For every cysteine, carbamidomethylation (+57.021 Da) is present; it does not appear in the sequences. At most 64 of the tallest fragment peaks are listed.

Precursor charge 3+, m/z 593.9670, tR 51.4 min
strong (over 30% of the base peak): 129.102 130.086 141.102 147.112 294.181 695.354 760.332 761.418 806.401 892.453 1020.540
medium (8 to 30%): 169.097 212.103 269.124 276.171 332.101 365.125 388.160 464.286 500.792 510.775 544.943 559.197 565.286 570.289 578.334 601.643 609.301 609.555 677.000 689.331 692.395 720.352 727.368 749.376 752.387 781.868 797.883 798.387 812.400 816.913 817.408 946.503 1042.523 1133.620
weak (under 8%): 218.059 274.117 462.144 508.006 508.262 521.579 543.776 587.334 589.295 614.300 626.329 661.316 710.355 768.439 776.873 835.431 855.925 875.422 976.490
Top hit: APNGCFLKGEQNGLFK 0.99
Chemical formula: C79H122N22O23S
Mass error: +1.0 ppm
Explained intensity: 58%
Protein: Fascin (DPMN_023724, A0A9D4LMM8)
Protein positions: 465-480
Measured neutral mass: 1778.879 Da
Residues the ladder does not order: G4-F6, E10-Q11, G13-L14
Ions assigned: {"y1-H2O": 129.102, "y1-NH3": 130.086, "a2": 141.102, "y1": 147.112, "b2": 169.097, "int PN": 212.103, "int GC": 218.059, "int PNG": 269.124, "y2-H2O": 276.171, "y2": 294.181, "int NGC": 332.101, "int GCF": 365.125, "y4": 464.286, "y9 2+": 510.775, "y15 3+": 570.289, "y5": 578.334, "y13 2+": 749.376, "b7": 760.332, "y14-NH3 2+": 797.883, "y14-NH3 2+ M+1": 798.387, "y14 2+": 806.401, "y7": 835.431, "y8-NH3": 875.422, "y8": 892.453, "y9": 1020.540, "y10": 1133.620}

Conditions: In terms of species, the sample is from Dreissena polymorpha. Digestion was done with trypsin. Tandem mass spectra were obtained on Q Exactive.